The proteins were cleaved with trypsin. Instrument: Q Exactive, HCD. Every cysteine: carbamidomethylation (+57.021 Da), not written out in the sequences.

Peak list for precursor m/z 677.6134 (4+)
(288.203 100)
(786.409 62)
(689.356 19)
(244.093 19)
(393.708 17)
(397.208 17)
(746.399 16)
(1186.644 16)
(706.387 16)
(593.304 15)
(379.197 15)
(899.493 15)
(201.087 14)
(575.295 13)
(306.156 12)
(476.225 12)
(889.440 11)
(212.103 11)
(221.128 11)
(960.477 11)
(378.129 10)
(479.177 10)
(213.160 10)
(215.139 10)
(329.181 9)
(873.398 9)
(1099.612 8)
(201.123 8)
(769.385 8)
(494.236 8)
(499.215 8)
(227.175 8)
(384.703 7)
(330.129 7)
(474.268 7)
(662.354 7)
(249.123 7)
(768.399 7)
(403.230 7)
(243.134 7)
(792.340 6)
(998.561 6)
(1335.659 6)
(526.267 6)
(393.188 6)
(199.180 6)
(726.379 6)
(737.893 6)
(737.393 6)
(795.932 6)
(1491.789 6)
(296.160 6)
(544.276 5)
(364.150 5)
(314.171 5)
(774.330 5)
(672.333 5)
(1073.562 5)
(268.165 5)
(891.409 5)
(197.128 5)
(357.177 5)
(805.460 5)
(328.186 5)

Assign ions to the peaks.
288.203	y2
403.230	y3
474.268	y4
689.356	y6
786.409	y7
393.708	y7++
899.493	y8
998.561	y9
1099.612	y10
1186.644	y11
662.354	y12++
1491.789	y14
746.399	y14++
795.932	y15++
201.087	b2
314.171	b3
792.340	b7
891.409	b8
672.333	y6-NH3
768.399	y7-H2O
769.385	y7-NH3
384.703	y7-H2O++
737.393	y14-H2O++
296.160	b3-H2O
397.208	b4-H2O
544.276	b5-H2O
774.330	b7-H2O
873.398	b8-H2O
197.128	internal-VP
199.180	internal-LL-CO
201.123	internal-TV
212.103	internal-PN
213.160	internal-VL
215.139	internal-LT
221.128	internal-TF-CO
227.175	internal-LL
249.123	internal-TF
268.165	internal-VPA
306.156	internal-PAH
328.186	internal-DVL
330.129	internal-DDV
364.150	internal-TFD
378.129	internal-FDD
393.188	internal-PAHS
479.177	internal-TFDD
494.236	internal-PAHST
499.215	internal-PNTAD
593.304	internal-PAHSTV
737.893	y14-H2O++ iso1

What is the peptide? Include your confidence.
1. EALTFDDVLLVPAHSTVLPNTADIR 99%
Probable co-eluting peptide: AGDIVIEFDLAYLEEHAK (3+, m/z 678.35): b3 244.093, b4 357.177, y6 726.379, y7 889.440, y8 960.477, y9 1073.562, y11 1335.659